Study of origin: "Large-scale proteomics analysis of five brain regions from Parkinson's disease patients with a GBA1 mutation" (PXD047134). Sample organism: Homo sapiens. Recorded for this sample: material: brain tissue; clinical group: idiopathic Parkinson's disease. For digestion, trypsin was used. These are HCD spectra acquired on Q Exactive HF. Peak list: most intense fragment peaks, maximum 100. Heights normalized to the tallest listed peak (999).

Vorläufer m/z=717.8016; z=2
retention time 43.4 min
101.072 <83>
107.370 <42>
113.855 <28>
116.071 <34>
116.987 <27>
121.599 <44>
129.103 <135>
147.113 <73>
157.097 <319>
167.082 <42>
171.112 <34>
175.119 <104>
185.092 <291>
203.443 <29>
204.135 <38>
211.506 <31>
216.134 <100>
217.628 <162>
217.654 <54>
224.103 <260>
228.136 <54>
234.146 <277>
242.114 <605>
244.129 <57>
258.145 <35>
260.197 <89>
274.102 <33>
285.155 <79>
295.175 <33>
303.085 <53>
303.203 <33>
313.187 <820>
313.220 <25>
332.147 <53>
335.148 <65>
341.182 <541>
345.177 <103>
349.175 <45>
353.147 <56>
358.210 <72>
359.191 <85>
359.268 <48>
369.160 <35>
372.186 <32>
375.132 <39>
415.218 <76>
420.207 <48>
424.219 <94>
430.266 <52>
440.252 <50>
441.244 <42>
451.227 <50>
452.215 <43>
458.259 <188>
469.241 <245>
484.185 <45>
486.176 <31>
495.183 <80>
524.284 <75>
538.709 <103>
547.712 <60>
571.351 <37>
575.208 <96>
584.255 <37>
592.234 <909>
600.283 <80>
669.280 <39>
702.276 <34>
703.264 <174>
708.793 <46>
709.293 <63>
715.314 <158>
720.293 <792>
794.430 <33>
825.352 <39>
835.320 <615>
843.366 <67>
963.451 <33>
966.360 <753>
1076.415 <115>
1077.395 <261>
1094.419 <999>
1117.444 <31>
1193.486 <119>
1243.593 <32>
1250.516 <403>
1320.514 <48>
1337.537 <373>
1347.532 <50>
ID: PSGVQMDQPC(cam)C(cam)R (0.99)
Mods: carbamidomethylation on C10 and carbamidomethylation on C11
Theoretical neutral mass: 1433.5850 Da
Error: +2.5 ppm
Intensity explained: 78%
Cleavages seen: 11 of 11
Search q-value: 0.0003
Species: Homo sapiens
Peak labels: 101.072 [Q immonium], 157.097 [a2], 167.082 [b2-H2O], 175.119 [y1], 185.092 [b2], 224.103 [b3-H2O], 228.136 [int. VQ], 242.114 [b3], 244.129 [int. SGV], 285.155 [int. GVQ], 313.187 [a4], 335.148 [y2], 341.182 [b4], 372.186 [int. SGVQ], 375.132 [int. QMD], 441.244 [a5], 451.227 [b5-H2O], 452.215 [b5-NH3], 469.241 [b5], 495.183 [y3], 538.709 [y8-H2O²⁺], 547.712 [y8²⁺], 575.208 [y4-NH3], 592.234 [y4], 600.283 [b6], 669.280 [y11²⁺], 703.264 [y5-NH3], 708.793 [precursor-H2O²⁺], 709.293 [precursor-NH3²⁺], 715.314 [b7], 720.293 [y5], 825.352 [b8-H2O], 835.320 [y6], 843.366 [b8], 966.360 [y7], 1076.415 [y8-H2O], 1077.395 [y8-NH3], 1094.419 [y8], 1193.486 [y9], 1250.516 [y10], 1320.514 [y11-NH3], 1337.537 [y11]